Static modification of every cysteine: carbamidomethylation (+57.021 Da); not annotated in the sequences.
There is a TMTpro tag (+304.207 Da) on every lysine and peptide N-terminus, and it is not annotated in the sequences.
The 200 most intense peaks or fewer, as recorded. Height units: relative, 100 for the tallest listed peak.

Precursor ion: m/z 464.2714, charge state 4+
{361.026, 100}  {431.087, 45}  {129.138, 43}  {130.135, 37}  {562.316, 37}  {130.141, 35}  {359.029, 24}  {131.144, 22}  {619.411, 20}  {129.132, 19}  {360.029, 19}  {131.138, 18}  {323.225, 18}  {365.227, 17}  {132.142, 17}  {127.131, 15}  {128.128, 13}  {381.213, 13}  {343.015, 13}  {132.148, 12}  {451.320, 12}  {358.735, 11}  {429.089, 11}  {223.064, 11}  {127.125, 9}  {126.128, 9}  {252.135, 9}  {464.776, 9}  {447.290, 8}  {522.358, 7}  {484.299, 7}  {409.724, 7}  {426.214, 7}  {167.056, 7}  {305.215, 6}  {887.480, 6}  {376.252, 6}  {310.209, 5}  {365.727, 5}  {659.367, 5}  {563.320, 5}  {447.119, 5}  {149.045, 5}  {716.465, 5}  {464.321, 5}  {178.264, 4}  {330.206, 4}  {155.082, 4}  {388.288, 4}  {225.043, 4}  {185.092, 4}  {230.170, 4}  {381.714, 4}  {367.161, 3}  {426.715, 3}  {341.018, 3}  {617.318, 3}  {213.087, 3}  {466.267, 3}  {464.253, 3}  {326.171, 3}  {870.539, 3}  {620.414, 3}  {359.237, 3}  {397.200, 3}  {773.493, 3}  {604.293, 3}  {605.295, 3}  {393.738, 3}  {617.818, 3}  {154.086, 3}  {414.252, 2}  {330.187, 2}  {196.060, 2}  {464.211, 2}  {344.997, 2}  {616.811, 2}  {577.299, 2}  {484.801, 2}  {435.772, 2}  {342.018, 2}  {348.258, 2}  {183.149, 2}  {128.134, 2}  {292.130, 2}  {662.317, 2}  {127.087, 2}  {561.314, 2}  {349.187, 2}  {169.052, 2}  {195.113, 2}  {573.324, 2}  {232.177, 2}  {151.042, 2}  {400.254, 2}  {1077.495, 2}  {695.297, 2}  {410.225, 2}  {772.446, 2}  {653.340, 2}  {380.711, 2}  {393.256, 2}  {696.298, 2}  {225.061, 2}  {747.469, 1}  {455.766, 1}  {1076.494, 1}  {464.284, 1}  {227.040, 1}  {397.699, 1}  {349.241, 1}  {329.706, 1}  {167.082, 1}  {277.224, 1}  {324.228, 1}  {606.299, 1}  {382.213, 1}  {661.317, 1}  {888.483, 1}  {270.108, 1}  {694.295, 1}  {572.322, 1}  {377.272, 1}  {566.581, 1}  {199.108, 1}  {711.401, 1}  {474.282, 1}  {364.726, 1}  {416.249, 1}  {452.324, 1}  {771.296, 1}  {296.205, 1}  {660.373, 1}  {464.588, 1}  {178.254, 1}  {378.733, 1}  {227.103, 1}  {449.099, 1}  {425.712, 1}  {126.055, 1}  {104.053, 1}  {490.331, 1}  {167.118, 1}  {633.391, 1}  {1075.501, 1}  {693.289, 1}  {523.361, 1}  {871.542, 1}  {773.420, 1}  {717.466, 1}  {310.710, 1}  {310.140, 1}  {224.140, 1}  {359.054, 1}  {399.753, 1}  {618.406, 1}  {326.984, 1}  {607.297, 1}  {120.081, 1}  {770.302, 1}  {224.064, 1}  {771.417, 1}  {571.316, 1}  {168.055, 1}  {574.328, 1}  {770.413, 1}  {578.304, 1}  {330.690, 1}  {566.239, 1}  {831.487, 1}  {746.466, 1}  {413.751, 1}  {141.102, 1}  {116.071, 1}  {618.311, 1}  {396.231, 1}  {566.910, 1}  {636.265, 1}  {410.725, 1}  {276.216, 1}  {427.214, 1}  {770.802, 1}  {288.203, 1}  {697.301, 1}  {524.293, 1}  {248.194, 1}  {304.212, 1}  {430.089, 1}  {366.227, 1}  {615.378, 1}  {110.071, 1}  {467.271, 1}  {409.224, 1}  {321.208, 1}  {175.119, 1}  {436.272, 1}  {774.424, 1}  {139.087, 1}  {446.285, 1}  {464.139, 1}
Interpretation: AADPIDPPGPPAK
ID confidence: very strong
Runners-up: none in contention
Modifications: only the fixed ones; Elemental formula: C72[13C]14H138N16[15N]4O24; Calculated monoisotopic mass: 1853.0544 Da; Precursor error: +1.1 ppm; Cleavages seen: 11 of 12; Source protein: Titin (Ttn, A2ASS6); Residues: 28949-28961; Organism: Mus musculus; Precursor neutral mass: 1853.056 Da; Order not shown by the fragments: P8-G9
Peak annotations: 451.320 [y1+]; 522.358 [y2+]; 619.411 [y3+]; 310.209 [y3++]; 716.465 [y4+]; 358.735 [y4++]; 870.539 [y6+]; 435.772 [y6++]; 484.299 [y7++]; 376.252 [b1+]; 447.290 [b2+]; 562.316 [b3+]; 659.367 [b4+]; 772.446 [b5+]; 887.480 [b6+]; 378.733 [y5-NH3++]; 348.258 [a1+]; 252.135 [internal PPG]; 310.140 [internal DPP]; 326.171 [internal DPI]; 349.187 [internal PPGP]; 367.161 [internal DPPG]; 577.299 [internal PIDPPG]; 305.215 [intact tag]; 126.128 [tag reporter]; 127.125 [tag reporter]; 127.131 [tag reporter]; 128.128 [tag reporter]; 128.134 [tag reporter]; 129.132 [tag reporter]; 129.138 [tag reporter]; 130.135 [tag reporter]; 130.141 [tag reporter]; 131.138 [tag reporter]; 131.144 [tag reporter]; 132.142 [tag reporter]; 132.148 [tag reporter]; 310.710 [y3++ isotope]; 359.237 [y4++ isotope]; 436.272 [y6++ isotope]; 452.324 [y1+ isotope]; 484.801 [y7++ isotope]; 523.361 [y2+ isotope]; 563.320 [b3+ isotope]; 578.304 [internal PIDPPG isotope]; 620.414 [y3+ isotope]; 660.373 [b4+ isotope]; 717.466 [y4+ isotope]; 871.542 [y6+ isotope]; 888.483 [b6+ isotope]

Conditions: Source organism: Mus musculus. Enzymatic digestion was performed using trypsin. Recorded with HCD fragmentation (instrument: Orbitrap Fusion Lumos).